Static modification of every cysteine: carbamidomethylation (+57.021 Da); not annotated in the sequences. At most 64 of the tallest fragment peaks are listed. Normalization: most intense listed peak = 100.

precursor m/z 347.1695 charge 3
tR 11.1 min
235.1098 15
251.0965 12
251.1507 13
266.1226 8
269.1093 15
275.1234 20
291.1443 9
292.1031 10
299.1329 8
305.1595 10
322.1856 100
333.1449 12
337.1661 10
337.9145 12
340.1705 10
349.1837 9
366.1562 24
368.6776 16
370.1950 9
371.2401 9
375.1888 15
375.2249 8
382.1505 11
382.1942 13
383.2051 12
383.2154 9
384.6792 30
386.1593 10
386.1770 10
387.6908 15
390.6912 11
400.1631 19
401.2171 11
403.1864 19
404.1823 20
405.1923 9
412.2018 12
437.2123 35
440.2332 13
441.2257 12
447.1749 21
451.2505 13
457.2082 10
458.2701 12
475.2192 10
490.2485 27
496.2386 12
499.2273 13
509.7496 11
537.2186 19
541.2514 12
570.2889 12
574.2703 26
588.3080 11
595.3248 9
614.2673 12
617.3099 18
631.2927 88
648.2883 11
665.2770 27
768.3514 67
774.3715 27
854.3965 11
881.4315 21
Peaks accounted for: 375.2249 [y3 +VEK] | 490.2485 [y4 +D] | 774.3715 [y6 +HF] | 387.6908 [y6(2+)] | 266.1226 [b3 +GAH] | 403.1864 [b4 +H] | 665.2770 [b6 +FD] | 333.1449 [b6(2+)] | 375.1888 [a4]
Proposed peptide: GAHHFDVEK
Confidence: 0.90
PTMs: none
Intensity explained: 14%
Order not shown by the fragments: G1-H3, V7-K9
Likely interfering peptide: HPMHLHGHDFR/4 at m/z 346.67, with 322.1856 [y2] | 366.1562 [b3] | 437.2123 [y3] | 574.2703 [y4] | 631.2927 [y5] | 768.3514 [y6] | 881.4315 [y7]

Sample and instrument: The origin of the sample is Flavobacterium sp. F52. Sample details: strain: DSM2064 (UW101); material: whole cells; medium: minimal A medium with glucose. Protease for the digest: trypsin. Acquired on Orbitrap Fusion.